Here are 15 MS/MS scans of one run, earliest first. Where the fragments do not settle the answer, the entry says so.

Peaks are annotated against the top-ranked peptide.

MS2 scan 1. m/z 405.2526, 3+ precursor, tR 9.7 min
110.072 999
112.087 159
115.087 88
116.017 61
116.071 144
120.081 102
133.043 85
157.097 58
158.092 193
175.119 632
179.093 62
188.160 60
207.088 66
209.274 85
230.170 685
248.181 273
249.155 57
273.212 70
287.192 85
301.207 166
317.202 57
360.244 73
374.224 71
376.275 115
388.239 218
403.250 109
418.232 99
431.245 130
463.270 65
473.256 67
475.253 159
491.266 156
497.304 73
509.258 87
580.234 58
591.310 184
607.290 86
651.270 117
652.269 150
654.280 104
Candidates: unidentified
Precursor neutral mass: 1212.736 Da

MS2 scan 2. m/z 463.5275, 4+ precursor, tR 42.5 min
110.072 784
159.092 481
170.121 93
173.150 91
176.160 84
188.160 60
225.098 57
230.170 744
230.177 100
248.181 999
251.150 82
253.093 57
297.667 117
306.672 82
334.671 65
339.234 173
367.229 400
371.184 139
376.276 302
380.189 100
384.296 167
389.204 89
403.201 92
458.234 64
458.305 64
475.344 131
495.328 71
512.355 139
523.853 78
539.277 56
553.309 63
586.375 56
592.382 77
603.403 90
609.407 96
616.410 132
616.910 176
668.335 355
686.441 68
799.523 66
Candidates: no reliable match
Precursor neutral mass: 1850.081 Da

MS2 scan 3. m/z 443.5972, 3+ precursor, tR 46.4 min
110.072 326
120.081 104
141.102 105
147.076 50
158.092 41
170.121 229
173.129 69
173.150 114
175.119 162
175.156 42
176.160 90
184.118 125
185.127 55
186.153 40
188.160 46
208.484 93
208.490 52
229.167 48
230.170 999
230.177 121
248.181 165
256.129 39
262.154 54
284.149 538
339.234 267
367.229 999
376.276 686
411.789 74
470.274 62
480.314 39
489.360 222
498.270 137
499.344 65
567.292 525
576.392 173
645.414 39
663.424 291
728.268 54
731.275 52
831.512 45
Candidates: unassigned
Precursor neutral mass: 1327.770 Da

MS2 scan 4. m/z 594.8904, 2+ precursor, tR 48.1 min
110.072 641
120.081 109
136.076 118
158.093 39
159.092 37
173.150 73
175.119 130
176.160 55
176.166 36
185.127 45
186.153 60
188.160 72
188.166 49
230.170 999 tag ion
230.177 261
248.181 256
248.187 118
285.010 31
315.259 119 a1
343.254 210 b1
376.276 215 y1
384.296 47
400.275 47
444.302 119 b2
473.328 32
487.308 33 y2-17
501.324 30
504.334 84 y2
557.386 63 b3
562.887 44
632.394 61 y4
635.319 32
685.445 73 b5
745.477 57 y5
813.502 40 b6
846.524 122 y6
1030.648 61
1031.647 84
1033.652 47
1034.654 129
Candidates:
1) (tmt)-ITLAGQK(tmt) [75%]
2) none of these [25%]
Precursor neutral mass: 1187.766 Da

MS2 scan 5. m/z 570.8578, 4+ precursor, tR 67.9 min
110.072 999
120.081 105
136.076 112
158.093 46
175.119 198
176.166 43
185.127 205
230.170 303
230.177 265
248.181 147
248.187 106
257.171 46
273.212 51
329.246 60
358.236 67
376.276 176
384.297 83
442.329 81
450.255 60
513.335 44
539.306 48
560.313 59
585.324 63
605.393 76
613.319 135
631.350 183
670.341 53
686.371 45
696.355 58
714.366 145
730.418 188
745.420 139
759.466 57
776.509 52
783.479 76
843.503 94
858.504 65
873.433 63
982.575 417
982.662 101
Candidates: unassigned
Precursor neutral mass: 2279.402 Da

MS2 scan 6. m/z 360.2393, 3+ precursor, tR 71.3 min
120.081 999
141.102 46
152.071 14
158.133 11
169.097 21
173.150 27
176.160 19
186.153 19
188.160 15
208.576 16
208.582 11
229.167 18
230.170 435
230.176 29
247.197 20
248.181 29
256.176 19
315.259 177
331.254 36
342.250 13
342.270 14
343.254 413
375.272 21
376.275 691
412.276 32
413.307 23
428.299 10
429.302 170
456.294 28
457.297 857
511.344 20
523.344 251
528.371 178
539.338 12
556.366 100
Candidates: unknown
Precursor neutral mass: 1077.696 Da

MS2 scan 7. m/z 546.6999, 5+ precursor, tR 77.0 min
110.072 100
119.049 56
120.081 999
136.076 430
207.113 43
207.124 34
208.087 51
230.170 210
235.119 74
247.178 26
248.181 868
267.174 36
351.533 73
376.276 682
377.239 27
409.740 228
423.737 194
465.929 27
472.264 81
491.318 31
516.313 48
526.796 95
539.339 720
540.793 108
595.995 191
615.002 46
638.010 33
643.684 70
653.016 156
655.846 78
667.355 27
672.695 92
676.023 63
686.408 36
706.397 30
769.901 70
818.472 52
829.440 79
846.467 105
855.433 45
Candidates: unassigned
Precursor neutral mass: 2728.463 Da

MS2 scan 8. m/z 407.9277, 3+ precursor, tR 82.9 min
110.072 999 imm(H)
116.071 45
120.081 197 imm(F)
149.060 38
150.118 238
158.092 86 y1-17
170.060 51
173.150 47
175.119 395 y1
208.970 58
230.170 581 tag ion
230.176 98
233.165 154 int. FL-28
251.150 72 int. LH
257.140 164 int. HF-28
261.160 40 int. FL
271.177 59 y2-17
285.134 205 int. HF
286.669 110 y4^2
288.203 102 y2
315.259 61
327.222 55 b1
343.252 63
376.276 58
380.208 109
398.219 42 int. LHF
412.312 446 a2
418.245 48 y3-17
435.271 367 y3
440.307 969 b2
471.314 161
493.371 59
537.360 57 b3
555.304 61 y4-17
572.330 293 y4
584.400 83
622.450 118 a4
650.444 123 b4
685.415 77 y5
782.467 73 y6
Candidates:
1) (tmt)-PLPLHFLR [90%]
Elemental formula: C57[13C]4H97N14[15N]O11
Error: +1.3 ppm
Intensity explained: 83%
Precursor neutral mass: 1220.761 Da
Order not fixed by the main ion series: none

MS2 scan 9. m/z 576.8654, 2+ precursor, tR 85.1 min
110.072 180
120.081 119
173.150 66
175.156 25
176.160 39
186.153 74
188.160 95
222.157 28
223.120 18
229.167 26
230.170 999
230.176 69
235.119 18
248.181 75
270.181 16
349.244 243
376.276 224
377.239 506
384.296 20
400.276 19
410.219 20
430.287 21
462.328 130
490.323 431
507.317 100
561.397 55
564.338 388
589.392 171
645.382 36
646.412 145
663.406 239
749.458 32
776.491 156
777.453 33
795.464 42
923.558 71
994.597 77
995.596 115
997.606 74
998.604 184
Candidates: no reliable match
Precursor neutral mass: 1151.716 Da

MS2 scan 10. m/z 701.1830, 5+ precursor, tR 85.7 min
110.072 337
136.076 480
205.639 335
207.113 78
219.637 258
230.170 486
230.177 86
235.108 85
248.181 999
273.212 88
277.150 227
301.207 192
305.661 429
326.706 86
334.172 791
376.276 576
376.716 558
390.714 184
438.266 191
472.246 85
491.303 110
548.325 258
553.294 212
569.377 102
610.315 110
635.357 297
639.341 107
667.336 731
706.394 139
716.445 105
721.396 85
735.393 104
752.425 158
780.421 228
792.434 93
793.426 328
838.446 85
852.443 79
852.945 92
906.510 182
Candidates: no peptide assigned
Precursor neutral mass: 3500.879 Da

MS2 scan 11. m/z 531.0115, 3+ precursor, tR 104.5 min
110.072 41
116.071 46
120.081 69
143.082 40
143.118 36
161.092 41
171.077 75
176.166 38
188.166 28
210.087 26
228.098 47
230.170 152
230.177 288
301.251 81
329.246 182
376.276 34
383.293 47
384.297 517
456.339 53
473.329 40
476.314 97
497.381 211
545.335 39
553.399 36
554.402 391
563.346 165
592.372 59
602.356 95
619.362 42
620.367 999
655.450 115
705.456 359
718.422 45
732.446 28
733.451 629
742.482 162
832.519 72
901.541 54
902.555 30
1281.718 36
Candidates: no confident match
Precursor neutral mass: 1590.013 Da

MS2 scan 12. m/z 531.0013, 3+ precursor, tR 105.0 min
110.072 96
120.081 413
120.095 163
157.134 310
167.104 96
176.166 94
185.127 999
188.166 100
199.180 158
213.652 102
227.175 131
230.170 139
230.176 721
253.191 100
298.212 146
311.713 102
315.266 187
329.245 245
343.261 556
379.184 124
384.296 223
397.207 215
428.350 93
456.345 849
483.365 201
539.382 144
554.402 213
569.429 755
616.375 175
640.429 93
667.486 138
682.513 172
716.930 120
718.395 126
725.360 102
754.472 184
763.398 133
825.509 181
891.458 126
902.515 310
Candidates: no confident match
Precursor neutral mass: 1589.982 Da

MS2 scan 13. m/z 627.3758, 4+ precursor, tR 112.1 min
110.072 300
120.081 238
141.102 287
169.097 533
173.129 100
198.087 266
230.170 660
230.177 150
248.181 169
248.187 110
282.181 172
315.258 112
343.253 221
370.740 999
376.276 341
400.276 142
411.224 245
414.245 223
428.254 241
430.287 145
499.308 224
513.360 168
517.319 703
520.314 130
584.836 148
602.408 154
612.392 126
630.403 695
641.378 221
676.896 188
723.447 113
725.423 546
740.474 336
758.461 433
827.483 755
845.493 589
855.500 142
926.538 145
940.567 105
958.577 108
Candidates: no reliable match
Precursor neutral mass: 2505.474 Da

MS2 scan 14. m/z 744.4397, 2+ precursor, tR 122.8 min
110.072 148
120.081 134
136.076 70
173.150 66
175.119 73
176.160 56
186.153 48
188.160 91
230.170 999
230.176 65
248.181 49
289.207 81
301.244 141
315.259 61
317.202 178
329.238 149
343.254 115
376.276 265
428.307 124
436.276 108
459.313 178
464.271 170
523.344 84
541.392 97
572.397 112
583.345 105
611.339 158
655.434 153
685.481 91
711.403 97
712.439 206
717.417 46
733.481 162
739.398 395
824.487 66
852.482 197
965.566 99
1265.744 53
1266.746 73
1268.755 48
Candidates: unknown
Precursor neutral mass: 1486.865 Da

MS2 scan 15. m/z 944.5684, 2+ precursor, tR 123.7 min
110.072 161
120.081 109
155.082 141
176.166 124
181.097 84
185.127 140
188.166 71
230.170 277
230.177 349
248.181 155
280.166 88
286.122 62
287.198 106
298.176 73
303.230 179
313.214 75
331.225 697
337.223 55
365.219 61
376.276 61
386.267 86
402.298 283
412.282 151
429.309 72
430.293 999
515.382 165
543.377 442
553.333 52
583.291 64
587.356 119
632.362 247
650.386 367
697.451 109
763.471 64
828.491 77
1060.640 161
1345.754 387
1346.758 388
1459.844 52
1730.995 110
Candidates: no confident match
Precursor neutral mass: 1887.122 Da

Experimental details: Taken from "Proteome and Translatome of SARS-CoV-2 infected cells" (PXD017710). The material is from Homo sapiens. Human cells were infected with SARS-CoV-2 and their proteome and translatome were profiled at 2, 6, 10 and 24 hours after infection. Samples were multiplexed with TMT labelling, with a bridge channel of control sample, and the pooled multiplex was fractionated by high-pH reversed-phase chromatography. Experimental condition: run type: fraction series; material: cells; fraction: 8. Proteolysis was carried out with trypsin. Fragmentation was carried out by HCD, with Q Exactive HF as the instrument.